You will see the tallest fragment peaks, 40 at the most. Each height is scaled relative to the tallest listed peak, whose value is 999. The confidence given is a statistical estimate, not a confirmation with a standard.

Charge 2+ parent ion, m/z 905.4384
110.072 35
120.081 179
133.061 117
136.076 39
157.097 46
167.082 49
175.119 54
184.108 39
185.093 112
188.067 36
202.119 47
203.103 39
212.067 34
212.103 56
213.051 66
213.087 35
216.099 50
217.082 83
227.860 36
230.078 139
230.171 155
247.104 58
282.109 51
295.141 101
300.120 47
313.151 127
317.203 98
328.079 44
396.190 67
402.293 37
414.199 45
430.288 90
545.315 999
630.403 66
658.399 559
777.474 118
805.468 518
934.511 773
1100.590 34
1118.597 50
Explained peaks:
133.06 → y1 +N
247.10 → y2 +N
317.20 → b1 +[+229.1629]-S
430.29 → b2 +L
545.32 → b3 +D
658.40 → b4 +I
805.47 → b5 +F
934.51 → b6 +E
1118.60 → b8 +PS
230.08 → y2-NH3
1100.59 → b8-H2O
402.29 → a2
630.40 → a4
777.47 → a5
157.10 → int. PS-CO
167.08 → int. PS-H2O
185.09 → int. PS
203.10 → int. TT
216.10 → int. SQ
217.08 → int. TD
295.14 → int. PSQ-H2O
313.15 → int. PSQ
414.20 → int. PSQT
120.08 → imm. F
230.17 → tag ion
Top hit: [+229.1629]-SLDIFEPSQTTDNN (0.99)
Elemental formula: C74[13C]4H121N18[15N]O30
Monoisotopic mass: 1808.8631 Da
Precursor error: -0.5 ppm
Intensity explained: 87%
Backbone bonds with an ion: 9 of 13

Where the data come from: organism=Drosophila melanogaster. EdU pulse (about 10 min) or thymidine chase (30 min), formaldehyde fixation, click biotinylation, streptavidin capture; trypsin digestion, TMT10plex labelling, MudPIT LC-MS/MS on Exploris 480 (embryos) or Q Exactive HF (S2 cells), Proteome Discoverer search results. Proteolysis: trypsin. Frag. method: HCD.